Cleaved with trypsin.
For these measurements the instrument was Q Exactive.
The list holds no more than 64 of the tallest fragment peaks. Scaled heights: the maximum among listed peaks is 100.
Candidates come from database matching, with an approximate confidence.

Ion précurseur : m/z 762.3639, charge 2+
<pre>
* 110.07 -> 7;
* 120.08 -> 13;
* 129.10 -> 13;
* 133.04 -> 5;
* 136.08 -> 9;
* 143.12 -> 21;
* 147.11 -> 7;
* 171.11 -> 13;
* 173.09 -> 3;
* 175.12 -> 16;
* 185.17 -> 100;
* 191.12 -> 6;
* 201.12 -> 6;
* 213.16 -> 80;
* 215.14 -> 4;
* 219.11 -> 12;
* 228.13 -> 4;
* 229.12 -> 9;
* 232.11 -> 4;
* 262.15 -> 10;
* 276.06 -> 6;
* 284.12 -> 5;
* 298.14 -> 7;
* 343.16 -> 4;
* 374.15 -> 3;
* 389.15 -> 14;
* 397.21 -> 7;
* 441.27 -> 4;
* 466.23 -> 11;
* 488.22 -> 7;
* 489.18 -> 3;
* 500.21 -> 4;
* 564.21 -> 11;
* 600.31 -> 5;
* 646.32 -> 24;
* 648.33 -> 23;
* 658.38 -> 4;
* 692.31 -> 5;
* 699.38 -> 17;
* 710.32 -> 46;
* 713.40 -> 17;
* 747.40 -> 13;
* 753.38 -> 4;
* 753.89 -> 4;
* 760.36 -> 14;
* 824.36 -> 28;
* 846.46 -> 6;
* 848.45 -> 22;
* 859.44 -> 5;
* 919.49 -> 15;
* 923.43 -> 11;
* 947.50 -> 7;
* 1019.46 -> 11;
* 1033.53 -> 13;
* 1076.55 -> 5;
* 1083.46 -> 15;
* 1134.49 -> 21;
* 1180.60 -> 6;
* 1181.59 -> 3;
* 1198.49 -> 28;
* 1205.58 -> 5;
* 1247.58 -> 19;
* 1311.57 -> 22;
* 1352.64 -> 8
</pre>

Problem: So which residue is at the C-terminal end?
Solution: Residue: lysine (K).

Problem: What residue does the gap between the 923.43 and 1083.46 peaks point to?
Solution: The gap equals 160.03 and corresponds to cysteine (C) with carbamidomethylation, which has a residue mass of 160.03.

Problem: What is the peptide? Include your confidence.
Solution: IVIDC[Carbamidomethyl]VNPM[Oxidation]GFDK
Certainty: high

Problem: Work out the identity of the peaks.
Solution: {"a2": 185.17, "b2": 213.16, "y6": 710.32, "y10": 1198.49, "y7": 824.36, "y6-CH4SO": 646.32, "y11": 1311.57, "y10-CH4SO": 1134.49, "y11-CH4SO": 1247.58, "y9": 1083.46, "y7-CH4SO": 760.36, "int(IDC[Carbamidomethyl])": 389.15, "y1-H2O": 129.10, "immonium F": 120.08, "y8": 923.43, "y4": 466.23, "int(PM[Oxidation]GFD)": 564.21, "y9-CH4SO": 1019.46, "int(ID)": 229.12, "y1": 147.11, "int(VIDC[Carbamidomethyl])": 488.22, "int(DC[Carbamidomethyl])": 276.06, "int(ID-CO)": 201.12, "immonium C(cam)": 133.04, "y6-H2O": 692.31, "b4": 441.27, "int(DC[Carbamidomethyl]VN)": 489.18, "int(C[Carbamidomethyl]VN)": 374.15}

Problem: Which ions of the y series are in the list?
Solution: y1, y4, y6, y7, y8, y9, y10 and y11.

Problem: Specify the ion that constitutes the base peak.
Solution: The annotation at m/z 185.17 is a2, which stands for the first 2 residues (IV), charge 1+, minus CO.